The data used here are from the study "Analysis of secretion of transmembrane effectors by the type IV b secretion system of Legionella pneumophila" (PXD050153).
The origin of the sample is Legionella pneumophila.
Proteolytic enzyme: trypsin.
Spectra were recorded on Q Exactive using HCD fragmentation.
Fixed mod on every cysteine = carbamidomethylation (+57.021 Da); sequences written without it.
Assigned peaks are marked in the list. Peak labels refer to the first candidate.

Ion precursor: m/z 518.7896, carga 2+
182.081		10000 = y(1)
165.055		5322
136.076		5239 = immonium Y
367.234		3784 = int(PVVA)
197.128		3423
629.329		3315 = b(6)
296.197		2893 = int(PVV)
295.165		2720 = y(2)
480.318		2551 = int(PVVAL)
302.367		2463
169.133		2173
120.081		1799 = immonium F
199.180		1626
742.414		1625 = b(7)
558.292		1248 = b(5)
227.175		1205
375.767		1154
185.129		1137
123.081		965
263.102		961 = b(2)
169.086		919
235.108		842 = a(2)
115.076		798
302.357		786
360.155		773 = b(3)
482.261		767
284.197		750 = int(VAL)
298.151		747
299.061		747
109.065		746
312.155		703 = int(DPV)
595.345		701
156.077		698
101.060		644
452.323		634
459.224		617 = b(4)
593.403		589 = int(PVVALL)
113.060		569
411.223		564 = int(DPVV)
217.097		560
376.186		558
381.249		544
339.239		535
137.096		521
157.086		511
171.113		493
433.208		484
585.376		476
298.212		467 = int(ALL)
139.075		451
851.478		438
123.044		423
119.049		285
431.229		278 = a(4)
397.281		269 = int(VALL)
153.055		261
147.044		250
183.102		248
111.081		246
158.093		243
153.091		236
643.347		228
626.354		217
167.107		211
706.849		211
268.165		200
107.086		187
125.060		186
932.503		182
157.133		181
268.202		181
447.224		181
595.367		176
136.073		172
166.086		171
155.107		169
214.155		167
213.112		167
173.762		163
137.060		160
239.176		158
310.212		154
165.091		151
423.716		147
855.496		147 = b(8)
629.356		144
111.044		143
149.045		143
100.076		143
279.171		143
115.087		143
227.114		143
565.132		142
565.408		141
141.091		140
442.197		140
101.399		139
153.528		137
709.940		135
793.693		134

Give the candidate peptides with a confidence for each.
FDPVVALLY, probability 99%

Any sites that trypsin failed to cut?
None.

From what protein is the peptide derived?
CvpA family protein (I8Y58_001461, A0AAN5KQZ8), residues 143 to 151 (not unique: other genes encoding it, 3).

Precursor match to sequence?
With a calculated m/z of 518.7893, the error comes to +0.5 ppm.

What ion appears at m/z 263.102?
That's b(2) at m/z 263.102, in other words the first 2 residues (FD), charge 1+.